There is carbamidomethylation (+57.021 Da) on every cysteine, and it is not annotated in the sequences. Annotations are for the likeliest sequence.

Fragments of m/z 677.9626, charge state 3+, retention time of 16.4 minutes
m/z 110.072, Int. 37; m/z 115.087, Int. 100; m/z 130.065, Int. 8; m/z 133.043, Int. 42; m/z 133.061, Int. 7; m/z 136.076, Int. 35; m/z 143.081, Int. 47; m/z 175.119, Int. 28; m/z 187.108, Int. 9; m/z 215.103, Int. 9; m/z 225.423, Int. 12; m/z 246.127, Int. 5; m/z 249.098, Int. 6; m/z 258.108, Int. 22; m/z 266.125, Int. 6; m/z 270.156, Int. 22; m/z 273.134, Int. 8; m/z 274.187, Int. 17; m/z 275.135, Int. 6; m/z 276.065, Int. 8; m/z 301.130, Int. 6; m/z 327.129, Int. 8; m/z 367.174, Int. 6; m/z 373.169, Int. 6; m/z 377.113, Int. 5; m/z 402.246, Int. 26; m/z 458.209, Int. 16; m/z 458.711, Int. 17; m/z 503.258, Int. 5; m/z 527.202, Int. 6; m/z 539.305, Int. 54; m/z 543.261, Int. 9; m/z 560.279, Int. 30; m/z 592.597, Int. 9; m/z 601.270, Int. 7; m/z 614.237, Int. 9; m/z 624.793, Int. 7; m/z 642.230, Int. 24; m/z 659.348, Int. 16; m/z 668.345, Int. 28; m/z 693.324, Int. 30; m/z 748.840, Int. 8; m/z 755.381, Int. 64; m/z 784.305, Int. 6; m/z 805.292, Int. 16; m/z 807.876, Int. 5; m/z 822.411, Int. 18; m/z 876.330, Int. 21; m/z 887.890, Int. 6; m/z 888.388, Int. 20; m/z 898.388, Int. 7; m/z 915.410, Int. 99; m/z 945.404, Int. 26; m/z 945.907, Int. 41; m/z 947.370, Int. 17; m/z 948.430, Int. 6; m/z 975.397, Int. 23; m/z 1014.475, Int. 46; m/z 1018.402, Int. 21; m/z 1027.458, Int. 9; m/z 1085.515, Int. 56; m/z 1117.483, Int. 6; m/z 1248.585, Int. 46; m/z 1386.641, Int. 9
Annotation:
y1 +R	175.119
y2 +V	274.187
y3 +Q	402.246
y4 +H	539.305
y4²⁺	270.156
y5 +E	668.345
y6 +S	755.381
y7 +C	915.410
y7²⁺	458.209
y8 +V	1014.475
y9 +A	1085.515
y9²⁺	543.261
y10 +Y	1248.585
y10²⁺	624.793
y11²⁺ +H	693.324
y13²⁺ +TQ	807.876
y14²⁺ +C	887.890
y15²⁺ +D	945.404
b1 +[Carbamyl]-V	143.081
b2 +D	258.108
b6	784.305
b7 +Y	947.370
b8 +A	1018.402
y7-NH3	898.388
y12-NH3²⁺	748.840
a1	115.087
int(QH)	266.125
int(HY-CO)	273.134
int(DC)	276.065
int(HY)	301.130
int(TQH)	367.174
int(DCT)	377.113
int(CTQH)	527.202
imm H	110.072
imm C(cam)	133.043
imm Y	136.076
y7²⁺ iso1	458.711
y15²⁺ iso1	945.907
Ranked matches:
  [Carbamyl]-VDCTQHYAVCSEHQVR (strong)
Mods: carbamylation on the N-terminus
Elemental formula: C82H126N28O29S2
Theoretical neutral mass: 2030.8687 Da
Mass error: -1.3 ppm
Protein match: Thioredoxin domain-containing protein 5 (Txndc5, Q91W90)
Species: Mus musculus
Neutral mass: 2030.866 Da
Residues whose order the peaks leave open: T4-Q5

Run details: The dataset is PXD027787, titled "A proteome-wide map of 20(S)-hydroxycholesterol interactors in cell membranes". In terms of species, the sample is from Mus musculus. Sample conditions: strain: NIH3T3; material: cell lysate; extract: biotinylated 20(S)-hydroxycholesterol probe pulldown. Digestion: trypsin. Acquired with HCD fragmentation.